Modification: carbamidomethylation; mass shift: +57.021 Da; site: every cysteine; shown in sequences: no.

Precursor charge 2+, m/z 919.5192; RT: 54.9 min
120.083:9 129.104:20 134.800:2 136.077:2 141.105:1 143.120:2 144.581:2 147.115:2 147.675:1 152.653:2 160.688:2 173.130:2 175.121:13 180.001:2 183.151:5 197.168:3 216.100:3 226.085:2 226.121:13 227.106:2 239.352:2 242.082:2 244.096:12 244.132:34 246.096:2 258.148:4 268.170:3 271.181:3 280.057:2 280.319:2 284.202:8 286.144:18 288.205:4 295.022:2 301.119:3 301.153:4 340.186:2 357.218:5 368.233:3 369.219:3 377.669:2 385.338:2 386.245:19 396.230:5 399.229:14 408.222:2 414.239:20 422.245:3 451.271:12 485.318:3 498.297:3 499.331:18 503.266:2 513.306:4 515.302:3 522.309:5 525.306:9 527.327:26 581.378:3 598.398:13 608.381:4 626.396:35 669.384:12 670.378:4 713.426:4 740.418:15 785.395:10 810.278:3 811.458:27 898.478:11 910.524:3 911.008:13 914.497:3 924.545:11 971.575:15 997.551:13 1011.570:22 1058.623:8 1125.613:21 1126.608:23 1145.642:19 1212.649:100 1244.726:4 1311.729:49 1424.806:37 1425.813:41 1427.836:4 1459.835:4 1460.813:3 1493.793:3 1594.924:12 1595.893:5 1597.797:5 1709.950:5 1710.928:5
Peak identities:
y1 +R	175.12
y2 +I	288.21
y3 +Y	451.27
y4 +A	522.31
y5 +F	669.38
y6 +A	740.42
y7 +A	811.46
y8 +L	924.55
y9 +S	1011.57
y10 +N	1125.61
y11 +S	1212.65
y12 +V	1311.73
y13 +L	1424.81
y15 +GI	1594.92
y16 +D	1709.95
b2 +KD	244.13
b3 +G	301.15
b4 +I	414.24
b5 +L	527.33
b6 +V	626.40
b7 +S	713.43
b9 +NS	914.50
y2-NH3	271.18
b2-H2O	226.12
b2-NH3	227.11
b4-H2O	396.23
b6-H2O	608.38
a4	386.25
a5	499.33
a6	598.40
parent-H2O++	910.52
parent-NH3++	911.01
int GIL	284.20
int DGI	286.14
int DGIL	399.23
Imm-F	120.08
Imm-Y	136.08
y10 13C	1126.61
y13 13C	1425.81
ID: KDGILVSNSLAAFAYIR [0.99]
PTMs: none; Elemental formula: C84H136N22O24; Theoretical neutral mass: 1837.0098 Da; Share of listed intensity explained: 73%; Source protein: Protein eva-1 homolog C (EVA1C, P58658); Location: 300-316; Taxon: Homo sapiens; Residues the ladder does not order: none

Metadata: The sample was sourced from Homo sapiens. Digest: trypsin. Fragmentation used: HCD.